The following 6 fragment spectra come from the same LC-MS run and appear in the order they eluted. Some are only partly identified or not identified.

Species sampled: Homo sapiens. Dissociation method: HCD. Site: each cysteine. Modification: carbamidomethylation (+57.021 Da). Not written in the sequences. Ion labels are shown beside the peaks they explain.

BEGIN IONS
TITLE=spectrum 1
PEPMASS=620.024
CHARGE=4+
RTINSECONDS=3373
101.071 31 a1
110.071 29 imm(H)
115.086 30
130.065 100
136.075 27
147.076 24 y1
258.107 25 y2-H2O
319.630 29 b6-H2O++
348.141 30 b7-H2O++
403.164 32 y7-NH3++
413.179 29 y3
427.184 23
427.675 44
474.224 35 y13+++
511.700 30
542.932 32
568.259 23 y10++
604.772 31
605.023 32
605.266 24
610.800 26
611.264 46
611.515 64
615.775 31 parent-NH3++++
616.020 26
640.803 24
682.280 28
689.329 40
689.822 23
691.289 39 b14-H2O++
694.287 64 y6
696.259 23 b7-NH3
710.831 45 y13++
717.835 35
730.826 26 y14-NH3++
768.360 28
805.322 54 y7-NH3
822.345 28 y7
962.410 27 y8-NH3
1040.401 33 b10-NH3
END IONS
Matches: {"QSESSHGWTGPSTGVR[Deamidated]QGSHHEQ": "55%", "QSESSHGWTGPSTGVRQ[Deamidated]GSHHEQ": "35%"}
The peaks do not settle the modification site.

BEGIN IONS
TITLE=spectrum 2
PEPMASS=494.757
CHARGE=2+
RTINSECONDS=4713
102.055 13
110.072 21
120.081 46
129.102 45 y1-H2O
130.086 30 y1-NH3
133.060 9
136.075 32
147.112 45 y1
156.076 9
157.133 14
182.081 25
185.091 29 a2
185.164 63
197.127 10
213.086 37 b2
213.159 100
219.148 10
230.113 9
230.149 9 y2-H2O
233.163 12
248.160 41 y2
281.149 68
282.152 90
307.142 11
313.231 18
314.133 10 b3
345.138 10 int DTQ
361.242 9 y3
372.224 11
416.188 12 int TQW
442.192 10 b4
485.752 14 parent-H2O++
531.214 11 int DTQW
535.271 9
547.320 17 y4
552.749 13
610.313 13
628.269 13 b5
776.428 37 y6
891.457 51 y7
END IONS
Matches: {"PDTQWITK": "99%"}

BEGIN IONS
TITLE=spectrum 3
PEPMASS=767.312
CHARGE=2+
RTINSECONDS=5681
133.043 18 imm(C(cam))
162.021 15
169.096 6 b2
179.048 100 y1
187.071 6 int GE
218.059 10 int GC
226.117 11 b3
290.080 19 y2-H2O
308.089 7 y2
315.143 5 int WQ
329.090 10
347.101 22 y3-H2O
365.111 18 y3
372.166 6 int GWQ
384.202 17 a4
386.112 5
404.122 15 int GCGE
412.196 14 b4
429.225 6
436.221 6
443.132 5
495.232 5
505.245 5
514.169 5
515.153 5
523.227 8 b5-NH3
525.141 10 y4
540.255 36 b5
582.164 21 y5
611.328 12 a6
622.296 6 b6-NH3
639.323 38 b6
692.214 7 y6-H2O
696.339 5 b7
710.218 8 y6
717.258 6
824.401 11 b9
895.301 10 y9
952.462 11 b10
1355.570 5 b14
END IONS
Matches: {"PAGWQVGGAQGCGEC": "99%"}

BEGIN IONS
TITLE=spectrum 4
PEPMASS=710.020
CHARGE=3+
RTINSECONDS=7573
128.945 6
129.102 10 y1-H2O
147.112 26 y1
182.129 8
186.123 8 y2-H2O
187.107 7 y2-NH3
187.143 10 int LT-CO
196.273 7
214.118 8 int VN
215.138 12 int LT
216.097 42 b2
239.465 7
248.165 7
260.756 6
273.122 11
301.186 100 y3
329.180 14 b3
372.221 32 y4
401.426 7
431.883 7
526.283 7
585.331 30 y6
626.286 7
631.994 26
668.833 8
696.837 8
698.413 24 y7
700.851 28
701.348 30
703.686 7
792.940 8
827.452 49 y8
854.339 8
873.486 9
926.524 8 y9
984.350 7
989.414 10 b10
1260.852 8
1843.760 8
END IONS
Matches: {"SQLTGQN[Deamidated]SGDVNVEINVAPGK": "55%", "SQLTGQ[Deamidated]NSGDVNVEINVAPGK": "35%", "SQLTGQNSGDVN[Deamidated]VEINVAPGK": "5%"}
The peaks do not settle the modification site.

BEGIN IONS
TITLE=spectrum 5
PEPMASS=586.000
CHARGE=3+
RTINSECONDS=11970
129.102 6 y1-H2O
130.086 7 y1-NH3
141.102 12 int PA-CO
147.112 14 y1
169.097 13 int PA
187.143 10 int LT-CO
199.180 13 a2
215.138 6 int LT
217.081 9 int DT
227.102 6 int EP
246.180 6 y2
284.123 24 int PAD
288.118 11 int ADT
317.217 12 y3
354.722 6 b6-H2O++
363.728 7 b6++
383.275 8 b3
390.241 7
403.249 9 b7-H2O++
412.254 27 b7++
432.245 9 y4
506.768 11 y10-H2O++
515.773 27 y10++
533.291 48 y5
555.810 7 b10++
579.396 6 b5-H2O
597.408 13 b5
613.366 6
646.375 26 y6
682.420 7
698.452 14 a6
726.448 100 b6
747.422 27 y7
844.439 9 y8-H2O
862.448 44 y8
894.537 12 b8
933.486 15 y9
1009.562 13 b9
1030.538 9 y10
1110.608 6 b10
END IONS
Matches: {"LLRLTEPADTITDAVK": "99%"}

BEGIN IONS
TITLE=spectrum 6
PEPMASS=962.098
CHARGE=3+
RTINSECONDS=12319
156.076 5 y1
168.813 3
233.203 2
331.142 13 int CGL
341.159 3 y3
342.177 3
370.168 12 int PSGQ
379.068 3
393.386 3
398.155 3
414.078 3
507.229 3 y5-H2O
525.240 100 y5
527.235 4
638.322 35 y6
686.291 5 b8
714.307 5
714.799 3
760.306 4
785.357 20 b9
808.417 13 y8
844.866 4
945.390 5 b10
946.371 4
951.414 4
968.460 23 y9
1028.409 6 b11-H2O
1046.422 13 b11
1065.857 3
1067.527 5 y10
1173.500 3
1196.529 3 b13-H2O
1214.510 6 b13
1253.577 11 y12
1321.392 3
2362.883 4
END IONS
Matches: {"CGPGGGSLVCTPASCGLGEVCGLLPSGQH": "90%"}